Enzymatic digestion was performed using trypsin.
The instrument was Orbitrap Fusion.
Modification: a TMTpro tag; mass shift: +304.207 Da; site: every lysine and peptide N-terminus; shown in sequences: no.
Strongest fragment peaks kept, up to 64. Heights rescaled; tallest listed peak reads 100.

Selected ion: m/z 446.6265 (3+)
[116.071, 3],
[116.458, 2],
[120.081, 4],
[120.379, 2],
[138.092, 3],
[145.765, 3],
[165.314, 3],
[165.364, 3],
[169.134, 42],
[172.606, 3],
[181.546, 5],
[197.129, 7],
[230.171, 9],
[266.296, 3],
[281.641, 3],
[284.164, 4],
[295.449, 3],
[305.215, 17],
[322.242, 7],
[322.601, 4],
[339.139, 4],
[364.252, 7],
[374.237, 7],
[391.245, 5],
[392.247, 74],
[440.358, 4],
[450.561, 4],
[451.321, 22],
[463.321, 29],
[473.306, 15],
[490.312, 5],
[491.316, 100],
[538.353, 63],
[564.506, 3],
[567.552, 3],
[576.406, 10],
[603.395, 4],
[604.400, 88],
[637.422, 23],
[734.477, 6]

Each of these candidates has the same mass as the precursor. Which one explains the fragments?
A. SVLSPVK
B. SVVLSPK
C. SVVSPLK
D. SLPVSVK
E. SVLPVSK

SVLPVSK, candidate E. b and y ions matched: 5 for A, 3 for B, 3 for C, 3 for D and 7 for E.

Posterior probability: 0.98
Annotation: 169.13 = internal PV-CO; 197.13 = internal PV; 284.16 = internal PVS; 305.22 = whole tag; 364.25 = a1+; 392.25 = b1+; 451.32 = y1+; 463.32 = a2+; 473.31 = b2-H2O+; 491.32 = b2+; 538.35 = y2+; 576.41 = a3+; 604.40 = b3+; 637.42 = y3+; 734.48 = y4+